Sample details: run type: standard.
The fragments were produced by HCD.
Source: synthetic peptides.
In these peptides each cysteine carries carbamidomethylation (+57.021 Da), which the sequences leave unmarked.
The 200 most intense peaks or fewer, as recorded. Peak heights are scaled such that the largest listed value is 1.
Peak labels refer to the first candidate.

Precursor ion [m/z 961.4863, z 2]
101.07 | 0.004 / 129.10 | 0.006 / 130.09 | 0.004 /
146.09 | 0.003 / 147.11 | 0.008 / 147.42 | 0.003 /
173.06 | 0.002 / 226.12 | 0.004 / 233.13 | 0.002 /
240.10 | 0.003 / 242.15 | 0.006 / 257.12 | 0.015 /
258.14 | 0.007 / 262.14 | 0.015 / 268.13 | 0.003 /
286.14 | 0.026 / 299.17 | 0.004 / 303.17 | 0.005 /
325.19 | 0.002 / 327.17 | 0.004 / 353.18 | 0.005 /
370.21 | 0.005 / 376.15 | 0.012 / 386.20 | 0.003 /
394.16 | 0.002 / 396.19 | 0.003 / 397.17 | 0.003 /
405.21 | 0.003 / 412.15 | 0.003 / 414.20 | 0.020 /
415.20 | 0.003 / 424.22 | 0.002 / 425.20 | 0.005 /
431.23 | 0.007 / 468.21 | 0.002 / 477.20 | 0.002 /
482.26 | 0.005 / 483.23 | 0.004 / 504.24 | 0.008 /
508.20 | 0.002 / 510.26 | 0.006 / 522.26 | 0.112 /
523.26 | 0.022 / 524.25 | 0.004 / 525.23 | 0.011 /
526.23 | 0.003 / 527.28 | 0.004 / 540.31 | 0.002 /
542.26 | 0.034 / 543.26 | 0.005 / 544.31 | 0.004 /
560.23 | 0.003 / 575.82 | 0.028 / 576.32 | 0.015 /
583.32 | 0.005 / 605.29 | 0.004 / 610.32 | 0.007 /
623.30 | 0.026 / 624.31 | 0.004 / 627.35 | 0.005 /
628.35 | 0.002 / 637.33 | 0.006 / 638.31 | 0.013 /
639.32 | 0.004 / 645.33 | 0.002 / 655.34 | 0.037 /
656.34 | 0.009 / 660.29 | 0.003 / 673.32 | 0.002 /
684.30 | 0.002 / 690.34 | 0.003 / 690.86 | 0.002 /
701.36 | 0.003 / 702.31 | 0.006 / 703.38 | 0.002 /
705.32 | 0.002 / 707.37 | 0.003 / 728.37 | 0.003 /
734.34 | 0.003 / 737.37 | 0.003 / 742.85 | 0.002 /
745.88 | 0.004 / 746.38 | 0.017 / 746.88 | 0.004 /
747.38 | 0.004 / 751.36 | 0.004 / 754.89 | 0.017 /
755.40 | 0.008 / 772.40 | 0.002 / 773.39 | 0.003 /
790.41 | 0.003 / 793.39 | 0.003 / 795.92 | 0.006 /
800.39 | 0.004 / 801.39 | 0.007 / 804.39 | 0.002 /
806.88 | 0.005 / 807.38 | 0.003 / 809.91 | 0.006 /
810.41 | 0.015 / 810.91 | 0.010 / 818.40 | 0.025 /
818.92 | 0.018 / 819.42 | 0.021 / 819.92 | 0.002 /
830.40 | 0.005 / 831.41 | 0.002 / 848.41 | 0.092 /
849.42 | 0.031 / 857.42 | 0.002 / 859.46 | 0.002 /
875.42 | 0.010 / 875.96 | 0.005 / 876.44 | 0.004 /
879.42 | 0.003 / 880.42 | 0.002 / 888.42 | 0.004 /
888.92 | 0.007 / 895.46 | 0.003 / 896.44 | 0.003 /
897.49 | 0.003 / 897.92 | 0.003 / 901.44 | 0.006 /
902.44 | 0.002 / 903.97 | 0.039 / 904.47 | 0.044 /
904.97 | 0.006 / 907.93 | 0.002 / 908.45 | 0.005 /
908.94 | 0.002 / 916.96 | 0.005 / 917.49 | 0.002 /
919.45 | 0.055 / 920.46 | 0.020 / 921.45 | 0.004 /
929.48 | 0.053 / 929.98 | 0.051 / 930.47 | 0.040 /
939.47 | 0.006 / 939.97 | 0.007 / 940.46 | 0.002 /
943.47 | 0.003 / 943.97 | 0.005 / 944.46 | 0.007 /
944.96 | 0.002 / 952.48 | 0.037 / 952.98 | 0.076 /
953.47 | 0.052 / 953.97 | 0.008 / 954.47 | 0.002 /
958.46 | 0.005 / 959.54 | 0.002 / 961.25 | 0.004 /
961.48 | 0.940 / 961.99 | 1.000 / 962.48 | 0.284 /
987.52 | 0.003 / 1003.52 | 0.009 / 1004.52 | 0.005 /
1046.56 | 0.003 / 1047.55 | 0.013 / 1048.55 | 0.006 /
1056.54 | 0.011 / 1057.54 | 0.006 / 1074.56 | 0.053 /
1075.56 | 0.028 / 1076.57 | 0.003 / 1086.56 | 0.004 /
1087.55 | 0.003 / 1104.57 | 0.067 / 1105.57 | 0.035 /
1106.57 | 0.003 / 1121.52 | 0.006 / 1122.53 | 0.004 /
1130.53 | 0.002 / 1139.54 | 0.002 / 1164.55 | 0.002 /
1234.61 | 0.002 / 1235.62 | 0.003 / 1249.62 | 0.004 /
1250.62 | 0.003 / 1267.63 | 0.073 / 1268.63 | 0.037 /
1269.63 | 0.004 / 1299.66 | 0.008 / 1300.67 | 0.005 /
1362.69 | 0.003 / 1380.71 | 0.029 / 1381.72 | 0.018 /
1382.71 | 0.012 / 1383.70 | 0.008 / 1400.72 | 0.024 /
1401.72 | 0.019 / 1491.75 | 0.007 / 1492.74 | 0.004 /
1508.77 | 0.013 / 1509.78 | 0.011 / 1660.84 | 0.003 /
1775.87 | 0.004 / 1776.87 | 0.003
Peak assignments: 101.07 imm Q; 129.10 y1-18; 130.09 y1-17; 147.11 y1; 173.06 b2; 226.12 int PQ; 242.15 int LQ; 257.12 int QQ; 258.14 a3; 262.14 y2; 268.13 b3-18; 286.14 b3; 299.17 int GLQ; 327.17 int PQT; 370.21 int LQQ; 376.15 int PYD; 386.20 a4; 396.19 b4-18; 397.17 b4-17; 405.21 int QLY; 414.20 b4; 415.20 b4 M+1; 424.22 int PQTP; 425.20 y3; 477.20 int TPYD; 504.24 y4-18; 522.26 y4; 523.26 y4 M+1; 524.25 b5-18; 525.23 b5-17; 526.23 b5-17 M+1; 542.26 b5; 543.26 b5 M+1; 605.29 y5-18; 623.30 y5; 624.31 y5 M+1; 627.35 a6; 628.35 a6 M+1; 637.33 b6-18; 638.31 b6-17; 639.32 b6-17 M+1; 655.34 b6; 656.34 b6 M+1; 690.86 y12(2+); 702.31 int PQTPYD; 734.34 y6-17; 745.88 y13-18(2+); 746.38 y13-17(2+); 746.88 y13-17(2+) M+1; 747.38 y13-17(2+) M+2; 751.36 y6; 754.89 y13(2+); 755.40 y13(2+) M+1; 790.41 a7; 800.39 b7-18; 809.91 y14-18(2+); 810.41 y14-17(2+); 810.91 y14-17(2+) M+1; 818.40 b7; 818.92 y14(2+); 819.42 y14(2+) M+1; 819.92 y14(2+) M+2; 830.40 y7-18; 831.41 y7-18 M+1; 848.41 y7; 849.42 y7 M+1; 857.42 b8-18; 875.42 b8; 879.42 b16-18(2+); 895.46 y16-17(2+); 901.44 y8-18; 902.44 y8-18 M+1; 903.97 y16(2+); 904.47 y16(2+) M+1; 904.97 y16(2+) M+2; 919.45 y8; 920.46 y8 M+1; 921.45 y8 M+2; 952.48 parent-18(2+); 952.98 parent-17(2+); 953.47 parent-17(2+) M+1; 953.97 parent-17(2+) M+2; 954.47 parent-17(2+) M+3; 961.48 parent(2+); 961.99 parent(2+) M+1; 962.48 parent(2+) M+2; 1003.52 b9; 1004.52 b9 M+1; 1046.56 a10; 1047.55 y9; 1048.55 y9 M+1; 1056.54 b10-18; 1057.54 b10-18 M+1; 1074.56 b10; 1075.56 b10 M+1; 1076.57 b10 M+2; 1086.56 y10-18; 1087.55 y10-18 M+1; 1104.57 y10; 1105.57 y10 M+1; 1106.57 y10 M+2; 1249.62 y11-18; 1250.62 y11-18 M+1; 1267.63 y11; 1268.63 y11 M+1; 1269.63 y11 M+2; 1299.66 b12; 1300.67 b12 M+1; 1362.69 y12-18; 1380.71 y12; 1381.72 y12 M+1; 1382.71 y12 M+2; 1383.70 y12 M+3; 1400.72 b13; 1401.72 b13 M+1; 1491.75 y13-17; 1508.77 y13; 1509.78 y13 M+1; 1660.84 b15; 1775.87 b16; 1776.87 b16 M+1
Sequence: DGLQQLYGKAPQTPYDK (confidence 0.99)
PTMs: none
Mass error: -0.0 ppm
Intensity explained: 90%
Bond coverage: 16 of 16
Measured neutral mass: 1920.958 Da